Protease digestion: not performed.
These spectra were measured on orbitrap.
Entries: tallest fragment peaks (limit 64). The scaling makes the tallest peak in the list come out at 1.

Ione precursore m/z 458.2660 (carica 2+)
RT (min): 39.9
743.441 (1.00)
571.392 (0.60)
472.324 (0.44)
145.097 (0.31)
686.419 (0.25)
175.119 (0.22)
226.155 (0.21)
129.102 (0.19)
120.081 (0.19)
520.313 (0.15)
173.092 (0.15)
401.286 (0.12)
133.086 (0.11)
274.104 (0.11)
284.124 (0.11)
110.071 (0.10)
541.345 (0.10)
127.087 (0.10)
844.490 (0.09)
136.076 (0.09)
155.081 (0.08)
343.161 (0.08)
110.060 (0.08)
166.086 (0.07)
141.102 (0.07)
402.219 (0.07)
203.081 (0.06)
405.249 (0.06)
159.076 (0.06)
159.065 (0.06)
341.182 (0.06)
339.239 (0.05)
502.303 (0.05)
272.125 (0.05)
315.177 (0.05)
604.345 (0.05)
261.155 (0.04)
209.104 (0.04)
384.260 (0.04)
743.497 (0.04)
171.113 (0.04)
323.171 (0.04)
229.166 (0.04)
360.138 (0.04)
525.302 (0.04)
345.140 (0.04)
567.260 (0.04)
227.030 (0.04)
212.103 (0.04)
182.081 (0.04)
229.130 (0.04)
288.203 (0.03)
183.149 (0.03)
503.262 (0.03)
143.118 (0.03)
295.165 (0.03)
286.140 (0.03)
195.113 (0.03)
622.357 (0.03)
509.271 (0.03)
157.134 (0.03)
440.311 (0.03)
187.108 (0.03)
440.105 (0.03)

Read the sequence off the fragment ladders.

Taking the precursor at m/z 458.2660 with its charge of 2+, we get a neutral mass of 914.517 Da.

With water plus a proton (19.018) as the starting point, the y ladder from the C-terminus reads:
y1 175.119: +156.101 = R
y2 288.203: +113.084 = L/I
y3 401.286: +113.083 = L/I
y4 472.324: +71.038 = A
y5 571.392: +99.068 = V
y6 686.419: +115.027 = D
y7 743.441: +57.022 = G
y8 844.490: +101.049 = T
Beyond the last y ion, up to the whole peptide (MH+): 71.03 = A

For the b series, read from the N-terminus and start from a proton (1.007):
b2 173.092: +172.085 = possibly A + T
b4 345.140: +172.048 = possibly D + G

Result: ATGDVALLR, 914.519 Da (calculated). The ladders do not distinguish L from I.

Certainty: 0.99
Peaks accounted for:
ion	m/z
y7	743.44
y5	571.39
y4	472.32
a2	145.10
y6	686.42
y1	175.12
b2	173.09
y3	401.29
int TGD	274.10
y8	844.49
b2-H2O	155.08
int GDVA	343.16
int TG	159.08
int GDV	272.13
y3-NH3	384.26
int VA	171.11
b4	345.14
b3-H2O	212.10
y2	288.20
int VA-CO	143.12
int DVA	286.14